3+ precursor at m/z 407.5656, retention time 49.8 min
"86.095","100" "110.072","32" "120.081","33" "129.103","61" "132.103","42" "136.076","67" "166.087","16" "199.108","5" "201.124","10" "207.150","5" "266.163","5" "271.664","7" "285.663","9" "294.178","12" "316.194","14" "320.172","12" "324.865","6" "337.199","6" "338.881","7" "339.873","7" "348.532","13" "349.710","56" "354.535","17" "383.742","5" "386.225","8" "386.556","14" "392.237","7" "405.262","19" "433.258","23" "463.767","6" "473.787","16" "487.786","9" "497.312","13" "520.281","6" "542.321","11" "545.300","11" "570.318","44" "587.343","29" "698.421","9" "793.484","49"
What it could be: {"RYIHKLYDL": "confident"}
Modified residues: none
Chemical formula: C58H89N15O14
Calculated mass: 1219.6713 Da
Intensity explained: 61%
Bond coverage: 6 of 8
Taxon: Homo sapiens
Peak annotations: immonium L/I at 86.095, immonium H at 110.072, y1 at 132.103, immonium Y at 136.076, internal HK at 266.163, b4²⁺ at 285.663, b2 at 320.172, b5²⁺ at 349.710, a3 at 405.262, b3 at 433.258, b7²⁺ at 487.786, internal KLYD at 520.281, a4 at 542.321, b8²⁺ at 545.300, b4 at 570.318, b5 at 698.421, b6-H2O at 793.484

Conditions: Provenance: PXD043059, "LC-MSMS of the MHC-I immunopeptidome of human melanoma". The origin of the sample is Homo sapiens. Conditions of this sample: extract: MHC class I immunoprecipitated peptides. Measurement was carried out with no protease digestion. Instrument used: orbitrap.